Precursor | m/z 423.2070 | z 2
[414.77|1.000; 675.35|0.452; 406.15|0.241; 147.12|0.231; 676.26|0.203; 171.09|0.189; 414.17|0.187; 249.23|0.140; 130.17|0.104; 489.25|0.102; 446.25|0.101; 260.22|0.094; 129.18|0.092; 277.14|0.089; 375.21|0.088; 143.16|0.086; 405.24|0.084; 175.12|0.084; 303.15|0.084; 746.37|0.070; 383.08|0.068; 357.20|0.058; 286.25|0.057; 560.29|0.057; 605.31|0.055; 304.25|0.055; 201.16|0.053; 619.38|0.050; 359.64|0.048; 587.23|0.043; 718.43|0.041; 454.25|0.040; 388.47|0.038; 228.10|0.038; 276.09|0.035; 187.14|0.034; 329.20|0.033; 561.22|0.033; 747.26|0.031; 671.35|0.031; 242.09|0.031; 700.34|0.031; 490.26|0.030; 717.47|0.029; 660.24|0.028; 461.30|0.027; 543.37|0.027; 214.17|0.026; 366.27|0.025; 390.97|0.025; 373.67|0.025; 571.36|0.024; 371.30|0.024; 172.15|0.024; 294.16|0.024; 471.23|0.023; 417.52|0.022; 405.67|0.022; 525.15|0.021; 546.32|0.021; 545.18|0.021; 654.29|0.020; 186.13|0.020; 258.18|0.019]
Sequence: VADANAER 99%
Elemental formula: C33H56N12O14; Explained intensity: 33%; Backbone bonds with an ion: 6 of 7; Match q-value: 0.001; From protein: Galactose oxidase-like Early set domain-containing protein (AB1Y20_017214, A0AB34IB56); Measured neutral mass: 844.399 Da
Matched peaks:
- 175.12: y1
- 375.21: y3
- 489.25: y4
- 560.29: y5
- 675.35: y6
- 746.37: y7
- 171.09: b2
- 671.35: b7
- 454.25: b5-17
- 525.15: b6-17
- 654.29: b7-17
- 143.16: a2
- 258.18: a3
- 414.17: prec-18^2
- 490.26: y4 isotope
- 676.26: y6 isotope
- 747.26: y7 isotope

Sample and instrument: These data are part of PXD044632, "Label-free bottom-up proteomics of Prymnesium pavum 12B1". Species of origin: Prymnesium parvum. Sample details: strain: 12B1; material: lyophilized cell pellet; extract: tryptic peptides (urea/SDS lysate). The protease used was trypsin. Spectra were recorded on Orbitrap Fusion using CID fragmentation. Expect fragment mass errors of up to 0.5 m/z.